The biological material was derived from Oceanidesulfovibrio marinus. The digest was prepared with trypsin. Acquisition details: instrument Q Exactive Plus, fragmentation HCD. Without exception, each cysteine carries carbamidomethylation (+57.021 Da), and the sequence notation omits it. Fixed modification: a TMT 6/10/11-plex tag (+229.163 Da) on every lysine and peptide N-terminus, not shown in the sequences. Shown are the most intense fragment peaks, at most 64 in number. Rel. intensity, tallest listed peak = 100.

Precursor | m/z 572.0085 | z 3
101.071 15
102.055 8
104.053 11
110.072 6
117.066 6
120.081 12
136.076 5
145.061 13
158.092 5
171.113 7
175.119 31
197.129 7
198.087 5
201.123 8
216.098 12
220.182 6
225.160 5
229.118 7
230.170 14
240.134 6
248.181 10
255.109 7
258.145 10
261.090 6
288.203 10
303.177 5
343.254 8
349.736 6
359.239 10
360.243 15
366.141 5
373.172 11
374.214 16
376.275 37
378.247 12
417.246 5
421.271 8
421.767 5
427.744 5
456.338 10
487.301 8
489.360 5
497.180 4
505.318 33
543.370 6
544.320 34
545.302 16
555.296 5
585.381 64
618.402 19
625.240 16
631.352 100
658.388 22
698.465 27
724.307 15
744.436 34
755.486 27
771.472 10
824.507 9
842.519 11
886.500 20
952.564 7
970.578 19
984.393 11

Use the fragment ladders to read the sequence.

The precursor ion at m/z 572.0085 carries charge 3+, so its neutral mass is 1713.004 Da.

With water plus a proton (19.018) as the starting point, the y ladder from the C-terminus reads:
y1 175.119: +156.101 = R
y2 303.177: +128.058 = Q
y3 374.214: +71.037 = A
y4 487.301: +113.087 = L/I
y5 544.320: +57.019 = G
y6 631.352: +87.032 = S
y7 744.436: +113.084 = L/I
Last y ion to whole peptide (MH+): 969.57 = unidentified residues

We read the b series from the N-terminus, starting from a proton (1.007):
b1 343.254: +342.247 = L/I with the terminal +229.16
b2 456.338: +113.084 = L/I
b3 585.381: +129.043 = E
b4 698.465: +113.084 = L/I
b5 755.486: +57.021 = G
b6 842.519: +87.033 = S
b7 970.578: +128.059 = Q

The matched peptide is LLEIGSQISGLAQR, calculated mass 1712.999 Da. These steps cannot tell L from I.

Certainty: 0.99
Assigned peaks: 175.119 y1, 303.177 y2, 374.214 y3, 487.301 y4, 544.320 y5, 631.352 y6, 744.436 y7, 343.254 b1, 456.338 b2, 585.381 b3, 698.465 b4, 755.486 b5, 842.519 b6, 970.578 b7, 158.092 y1-NH3, 427.744 y8-H2O²⁺, 824.507 b6-H2O, 952.564 b7-H2O, 117.066 int(GS-CO), 145.061 int(GS), 171.113 int(IG), 198.087 int(SQ-H2O), 201.123 int(IS), 216.098 int(SQ), 240.134 int(IGS-H2O), 258.145 int(IGS), 101.071 Imm-Q, 102.055 Imm-E, 230.170 whole tag